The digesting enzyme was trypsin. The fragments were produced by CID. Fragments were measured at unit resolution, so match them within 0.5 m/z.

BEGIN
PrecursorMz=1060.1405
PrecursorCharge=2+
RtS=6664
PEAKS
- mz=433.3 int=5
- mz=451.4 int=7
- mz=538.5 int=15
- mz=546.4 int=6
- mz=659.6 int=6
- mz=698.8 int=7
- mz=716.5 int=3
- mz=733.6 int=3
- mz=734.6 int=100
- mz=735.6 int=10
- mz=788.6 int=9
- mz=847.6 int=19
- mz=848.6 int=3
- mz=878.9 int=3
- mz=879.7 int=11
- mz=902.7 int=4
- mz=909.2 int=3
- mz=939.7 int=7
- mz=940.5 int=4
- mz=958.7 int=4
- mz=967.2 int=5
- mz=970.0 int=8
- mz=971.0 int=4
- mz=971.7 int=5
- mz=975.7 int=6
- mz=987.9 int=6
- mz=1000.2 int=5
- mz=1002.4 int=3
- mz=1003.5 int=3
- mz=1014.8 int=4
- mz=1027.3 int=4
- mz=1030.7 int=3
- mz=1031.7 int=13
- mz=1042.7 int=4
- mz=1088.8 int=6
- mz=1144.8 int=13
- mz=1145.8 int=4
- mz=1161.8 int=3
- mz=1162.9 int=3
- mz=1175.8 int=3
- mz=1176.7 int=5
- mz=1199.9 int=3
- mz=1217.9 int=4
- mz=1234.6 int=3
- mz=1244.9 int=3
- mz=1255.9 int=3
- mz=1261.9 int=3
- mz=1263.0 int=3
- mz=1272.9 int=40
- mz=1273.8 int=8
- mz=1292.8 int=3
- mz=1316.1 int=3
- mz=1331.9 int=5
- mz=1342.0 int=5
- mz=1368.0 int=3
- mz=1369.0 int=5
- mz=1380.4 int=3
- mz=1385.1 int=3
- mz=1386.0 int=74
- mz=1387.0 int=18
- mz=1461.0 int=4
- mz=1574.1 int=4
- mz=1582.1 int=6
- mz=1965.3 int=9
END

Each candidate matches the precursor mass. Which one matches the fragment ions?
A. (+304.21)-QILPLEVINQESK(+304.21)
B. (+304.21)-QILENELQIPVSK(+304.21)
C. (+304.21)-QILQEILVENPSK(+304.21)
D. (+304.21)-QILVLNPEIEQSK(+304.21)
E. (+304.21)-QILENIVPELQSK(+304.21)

(B)
A count of matched b and y ions gives 9 for A, 20 for B, 9 for C, 8 for D and 12 for E.

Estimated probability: 99%
Ion assignments: 433.3 (b(1)) | 451.4 (y(1)) | 538.5 (y(2)) | 546.4 (b(2)) | 659.6 (b(3)) | 716.5 (y(4)-H2O) | 734.6 (y(4)) | 735.6 (y(4) isotope) | 788.6 (b(4)) | 847.6 (y(5)) | 848.6 (y(5) isotope) | 902.7 (b(5)) | 958.7 (y(6)-NH3) | 975.7 (y(6)) | 1014.8 (b(6)-NH3) | 1031.7 (b(6)) | 1088.8 (y(7)) | 1144.8 (b(7)) | 1145.8 (b(7) isotope) | 1199.9 (y(8)-H2O) | 1217.9 (y(8)) | 1244.9 (a(8)) | 1255.9 (b(8)-NH3) | 1272.9 (b(8)) | 1273.8 (b(8) isotope) | 1331.9 (y(9)) | 1368.0 (b(9)-H2O) | 1369.0 (b(9)-NH3) | 1386.0 (b(9)) | 1387.0 (b(9) isotope) | 1461.0 (y(10)) | 1574.1 (y(11)) | 1582.1 (b(11))